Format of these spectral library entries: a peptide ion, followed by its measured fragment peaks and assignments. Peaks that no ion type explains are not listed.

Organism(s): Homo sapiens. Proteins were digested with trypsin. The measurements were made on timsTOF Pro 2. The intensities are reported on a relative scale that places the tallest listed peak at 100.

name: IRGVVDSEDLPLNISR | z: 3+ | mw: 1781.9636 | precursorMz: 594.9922
m/z|Abund %|assignment
699.409|100.00|y6
971.480|66.65|b9
640.378|22.06|b6
1084.558|17.15|b10
727.423|15.45|b7
602.357|15.43|y5
927.525|13.92|y8
489.272|10.66|y4
525.352|10.31|b5
856.445|9.72|b8
812.500|6.79|y7
447.135|4.55|int DSED
1056.555|3.81|y9
497.355|3.63|a5
477.738|2.80|b9-NH3 2+
END
Confidence: near certain, 99%